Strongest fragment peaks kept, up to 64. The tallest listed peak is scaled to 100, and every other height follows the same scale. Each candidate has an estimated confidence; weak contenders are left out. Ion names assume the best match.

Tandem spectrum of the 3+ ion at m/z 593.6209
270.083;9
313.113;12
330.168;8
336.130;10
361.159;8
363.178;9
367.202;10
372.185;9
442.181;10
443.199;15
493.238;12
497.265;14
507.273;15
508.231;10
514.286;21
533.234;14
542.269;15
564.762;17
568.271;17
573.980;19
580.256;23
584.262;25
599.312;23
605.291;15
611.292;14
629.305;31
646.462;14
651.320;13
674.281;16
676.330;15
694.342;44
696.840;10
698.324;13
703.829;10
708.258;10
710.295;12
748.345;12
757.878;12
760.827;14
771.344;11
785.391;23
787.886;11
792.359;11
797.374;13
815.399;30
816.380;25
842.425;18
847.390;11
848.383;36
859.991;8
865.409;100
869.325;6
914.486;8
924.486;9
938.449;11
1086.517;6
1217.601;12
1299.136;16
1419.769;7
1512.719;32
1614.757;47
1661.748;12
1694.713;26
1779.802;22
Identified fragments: y8 (865.409), b15-H2O (1614.757), y6 (694.342), y8-NH3 (848.383), y14-H2O (1512.719), b6 (629.305), b7 (815.399), y15(2+) (816.380), b5 (542.269), b4 (443.199), y6-H2O (676.330), b6-H2O (611.292), b7-H2O (797.374), y8-H2O (847.390), int(VGNT) (372.185)
Possible peptides:
1. FTGHVSWVGNTSMEVK (prob. 90%)
PTMs: none; Elemental formula: C79H119N21O24S; Theoretical neutral mass: 1777.8458 Da; Error: -2.7 ppm; Backbone bonds with an ion: 7 of 15; Precursor neutral mass: 1777.841 Da; Order not shown by the fragments: T2-H4, G9-N10, T11-K16

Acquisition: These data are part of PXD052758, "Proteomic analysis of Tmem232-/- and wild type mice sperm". The material is from Mus musculus. The sample: material: sperm from caudal epididymis; time: 8 weeks old; multiplexed genotypes: Tmem232 knockout and wild type. enzyme=trypsin. Analysis was carried out on timsTOF Pro. Multiply charged fragments may be listed at their singly charged m/z, since the data were charge-deconvoluted.